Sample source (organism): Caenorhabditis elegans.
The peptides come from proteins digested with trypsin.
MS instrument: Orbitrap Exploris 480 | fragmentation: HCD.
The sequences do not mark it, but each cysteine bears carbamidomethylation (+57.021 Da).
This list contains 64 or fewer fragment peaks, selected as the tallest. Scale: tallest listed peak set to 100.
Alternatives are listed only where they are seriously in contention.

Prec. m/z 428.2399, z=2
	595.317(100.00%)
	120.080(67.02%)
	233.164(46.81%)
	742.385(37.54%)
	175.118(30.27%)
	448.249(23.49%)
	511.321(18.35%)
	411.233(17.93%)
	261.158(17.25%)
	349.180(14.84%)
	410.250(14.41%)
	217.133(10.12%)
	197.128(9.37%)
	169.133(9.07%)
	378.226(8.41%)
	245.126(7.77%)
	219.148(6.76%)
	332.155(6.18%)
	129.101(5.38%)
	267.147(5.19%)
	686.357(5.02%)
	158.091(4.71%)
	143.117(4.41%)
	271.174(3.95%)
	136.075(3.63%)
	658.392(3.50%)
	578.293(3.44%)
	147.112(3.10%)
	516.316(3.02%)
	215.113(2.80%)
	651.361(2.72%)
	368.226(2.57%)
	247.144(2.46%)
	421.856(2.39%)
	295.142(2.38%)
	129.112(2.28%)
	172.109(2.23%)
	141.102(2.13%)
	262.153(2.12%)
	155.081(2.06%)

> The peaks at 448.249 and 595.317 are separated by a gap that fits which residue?
The interval measures 147.068 and matches phenylalanine (F), residue mass 147.068.

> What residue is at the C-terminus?
R = arginine.

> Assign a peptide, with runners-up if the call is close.
IFFVSSR (confidence 0.99)

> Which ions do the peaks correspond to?
120.080 (F immonium), 129.112 (R immonium), 158.091 (y1-NH3), 175.118 (y1), 219.148 (int. FV-CO), 233.164 (a2), 245.126 (y2-NH3), 247.144 (int. FV), 261.158 (b2), 267.147 (int. FF-CO), 295.142 (int. FF), 332.155 (y3-NH3), 349.180 (y3), 448.249 (y4), 578.293 (y5-NH3), 595.317 (y5), 742.385 (y6)

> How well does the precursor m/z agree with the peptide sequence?
+0.2 ppm, based on a calculated m/z of 428.2398.

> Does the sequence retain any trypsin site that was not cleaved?
Missed cleavages: none.